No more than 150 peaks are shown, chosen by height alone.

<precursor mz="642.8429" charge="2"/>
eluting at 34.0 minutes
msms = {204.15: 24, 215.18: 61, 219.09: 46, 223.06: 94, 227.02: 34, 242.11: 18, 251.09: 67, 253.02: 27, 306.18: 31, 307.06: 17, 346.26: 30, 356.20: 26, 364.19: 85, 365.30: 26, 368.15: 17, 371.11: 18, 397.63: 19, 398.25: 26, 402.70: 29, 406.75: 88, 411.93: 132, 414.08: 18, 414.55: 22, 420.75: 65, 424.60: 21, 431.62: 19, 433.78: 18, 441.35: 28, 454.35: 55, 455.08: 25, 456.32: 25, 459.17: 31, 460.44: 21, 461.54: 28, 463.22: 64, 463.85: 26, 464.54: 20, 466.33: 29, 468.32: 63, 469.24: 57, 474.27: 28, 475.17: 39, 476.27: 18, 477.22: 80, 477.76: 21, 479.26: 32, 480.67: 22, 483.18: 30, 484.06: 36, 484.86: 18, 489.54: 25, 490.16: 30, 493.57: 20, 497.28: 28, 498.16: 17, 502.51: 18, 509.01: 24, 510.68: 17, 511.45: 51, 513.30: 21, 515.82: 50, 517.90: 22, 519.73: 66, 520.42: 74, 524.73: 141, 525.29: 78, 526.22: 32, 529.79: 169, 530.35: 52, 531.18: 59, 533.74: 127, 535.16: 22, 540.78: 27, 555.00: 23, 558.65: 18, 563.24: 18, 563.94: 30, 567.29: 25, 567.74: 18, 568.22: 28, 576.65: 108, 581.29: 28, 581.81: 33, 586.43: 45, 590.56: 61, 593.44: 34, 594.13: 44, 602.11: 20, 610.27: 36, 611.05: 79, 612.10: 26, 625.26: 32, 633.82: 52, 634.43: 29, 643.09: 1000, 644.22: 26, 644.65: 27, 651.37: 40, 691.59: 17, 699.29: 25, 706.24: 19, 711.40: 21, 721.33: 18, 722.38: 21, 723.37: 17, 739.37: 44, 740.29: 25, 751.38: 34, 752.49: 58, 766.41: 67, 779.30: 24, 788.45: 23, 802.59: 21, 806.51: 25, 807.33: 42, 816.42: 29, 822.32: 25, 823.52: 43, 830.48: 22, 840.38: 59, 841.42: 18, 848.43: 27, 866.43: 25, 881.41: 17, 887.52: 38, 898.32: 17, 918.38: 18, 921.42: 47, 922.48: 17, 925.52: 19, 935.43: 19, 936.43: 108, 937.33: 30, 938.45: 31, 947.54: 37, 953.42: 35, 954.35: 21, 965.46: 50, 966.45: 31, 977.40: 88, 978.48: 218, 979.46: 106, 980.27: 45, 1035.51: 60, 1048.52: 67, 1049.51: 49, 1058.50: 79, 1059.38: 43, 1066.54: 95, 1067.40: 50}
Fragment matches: 219.09: y2, 227.02: b2, 364.19: b3, 365.30: b3 iso1, 479.26: b4, 529.79: y10^2, 563.24: y6, 594.13: b5, 633.82: precursor-H2O^2, 691.59: y7, 722.38: b6, 779.30: b7, 806.51: y8, 848.43: b8-H2O, 866.43: b8, 921.42: y9, 922.48: y9 iso1, 965.46: b9, 966.45: b9 iso1, 1048.52: b10-H2O, 1058.50: y10, 1059.38: y10 iso1, 1066.54: b10, 1067.40: b10 iso1
Possible peptides:
1) LIHDDKGSVTIS (high, 99%)
Modifications: none
Monoisotopic mass: 1283.6721 Da
Intensity explained: 16%
Backbone bonds with an ion: 9 of 11
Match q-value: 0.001
Protein match: T-complex protein 1 subunit eta (CCT7, Q9SF16)
Position in protein: 51-62
Taxon: Arabidopsis thaliana
Peptide ends: one end was not made by the enzyme
Stretches of unproven order: I11-S12

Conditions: Taxon: Arabidopsis thaliana. The sample: genotype: DCS5 overexpression (YFP tag); treatment: immunoprecipitation bait DCS5 (YFP tag). Enzymatic digestion was performed using trypsin. Instrument: Orbitrap Fusion (fragmentation by HCD). Fragment m/z values are accurate only to about 0.5.